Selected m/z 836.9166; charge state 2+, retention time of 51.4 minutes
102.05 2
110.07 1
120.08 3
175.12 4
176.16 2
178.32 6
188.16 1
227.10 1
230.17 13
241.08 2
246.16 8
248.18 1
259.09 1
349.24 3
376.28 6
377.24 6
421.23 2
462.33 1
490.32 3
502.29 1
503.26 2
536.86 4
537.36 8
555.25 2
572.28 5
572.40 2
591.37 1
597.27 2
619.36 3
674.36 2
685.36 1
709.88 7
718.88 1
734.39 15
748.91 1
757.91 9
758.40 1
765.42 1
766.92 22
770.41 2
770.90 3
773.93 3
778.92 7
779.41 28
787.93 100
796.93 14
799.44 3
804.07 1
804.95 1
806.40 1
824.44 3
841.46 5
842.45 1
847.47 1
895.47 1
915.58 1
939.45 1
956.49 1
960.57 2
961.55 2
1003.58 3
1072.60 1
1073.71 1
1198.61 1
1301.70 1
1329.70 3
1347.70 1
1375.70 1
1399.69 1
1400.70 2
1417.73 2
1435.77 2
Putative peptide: [TMT6plex]-FIEDLRS[Phospho]QEAR - 0.99
Elemental formula: C66[13C]4H115N19[15N]O25P
Precursor mass error: +0.1 ppm
Explained intensity: 52%
Cleavages seen: 9 of 10
Organism: Mus musculus
Precursor neutral mass: 1671.819 Da
Order taken from the database: Q8-E9
Assignments:
* 102.05 = immonium E
* 120.08 = immonium F
* 175.12 = y(1)+
* 230.17 = intact tag
* 246.16 = y(2)+
* 349.24 = a(1)+
* 377.24 = b(1)+
* 421.23 = y(7)-H3PO4++
* 462.33 = a(2)+
* 490.32 = b(2)+
* 502.29 = b(6)++
* 503.26 = y(4)+
* 572.28 = y(5)-H3PO4+
* 591.37 = a(3)+
* 619.36 = b(3)+
* 734.39 = b(4)+
* 787.93 = prec-H3PO4++
* 841.46 = y(7)-H3PO4+
* 847.47 = b(5)+
* 956.49 = y(8)-H3PO4+
* 1003.58 = b(6)+
* 1072.60 = b(7)-H3PO4+
* 1198.61 = y(10)-H3PO4+
* 1329.70 = b(9)-H3PO4+

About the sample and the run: Sample source (organism): Mus musculus. Recorded for this sample: strain: C57BL/6J; material: quadriceps muscle; extract: TiO2 phosphopeptide enrichment (acetyl-lysine flow-through); sex: female; mixed groups: young, aged, aged + Corylin, pooled reference. Protein cleavage by trypsin. Instrument for these spectra: Orbitrap Fusion Lumos.